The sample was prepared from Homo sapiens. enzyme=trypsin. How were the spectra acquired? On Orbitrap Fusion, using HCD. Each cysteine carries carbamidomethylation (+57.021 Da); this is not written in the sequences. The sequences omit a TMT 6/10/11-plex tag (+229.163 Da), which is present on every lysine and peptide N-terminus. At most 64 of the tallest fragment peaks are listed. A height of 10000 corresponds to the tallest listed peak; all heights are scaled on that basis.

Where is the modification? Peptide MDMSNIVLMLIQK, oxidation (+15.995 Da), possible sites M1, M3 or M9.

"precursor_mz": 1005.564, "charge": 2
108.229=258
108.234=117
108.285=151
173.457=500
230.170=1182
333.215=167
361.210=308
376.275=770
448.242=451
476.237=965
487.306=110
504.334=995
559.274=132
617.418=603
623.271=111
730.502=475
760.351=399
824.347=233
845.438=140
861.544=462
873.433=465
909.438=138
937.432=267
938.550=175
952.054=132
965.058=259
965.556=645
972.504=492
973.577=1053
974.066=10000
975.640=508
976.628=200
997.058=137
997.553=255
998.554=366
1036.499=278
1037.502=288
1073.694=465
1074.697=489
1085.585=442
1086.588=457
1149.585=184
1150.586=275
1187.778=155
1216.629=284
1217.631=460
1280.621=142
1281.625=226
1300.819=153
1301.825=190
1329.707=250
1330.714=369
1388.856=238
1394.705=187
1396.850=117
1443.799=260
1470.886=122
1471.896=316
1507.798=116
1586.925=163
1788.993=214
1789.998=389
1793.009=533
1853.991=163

The evidence from b(1)+ at 361.210 and b(2)+ at 476.237 fits M3 and not M1. With the modification on M3 there is a fit to y(5)+ at 861.544, b(7)+ at 1036.499 and y(7)+ at 1073.694; with it on M9 there is not. The modification resides on M3; written in full, MDM(ox)SNIVLMLIQK.

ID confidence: confident
Explained peaks:
- whole tag, 230.170
- y(2)+, 504.334
- b(2)+, 476.237
- y(1)+, 376.275
- y(3)+, 617.418
- b(7)-CH4SO+, 972.504
- y(7)+ isotope, 1074.697
- y(4)+, 730.502
- b(6)-CH4SO+, 873.433
- y(7)+, 1073.694
- y(5)+, 861.544
- b(8)-CH4SO+ isotope, 1086.588
- a(2)+, 448.242
- b(8)-CH4SO+, 1085.585
- b(5)-CH4SO+, 760.351
- b(10)-CH4SO+ isotope, 1330.714
- b(1)+, 361.210
- b(7)+ isotope, 1037.502
- b(9)-CH4SO+, 1216.629
- b(7)+, 1036.499
- b(6)+, 937.432
- precursor-NH3++ isotope, 997.553
- b(10)-CH4SO+, 1329.707
- b(5)+, 824.347
- y(9)+ isotope, 1301.825
- b(8)+, 1149.585
- a(1)+, 333.215
- y(9)+, 1300.819
- b(9)+, 1280.621
- a(6)+, 909.438
- precursor-NH3++, 997.058
- b(3)-CH4SO+, 559.274
- y(11)-CH4SO+, 1470.886
- b(3)+, 623.271
- y(2)-NH3+, 487.306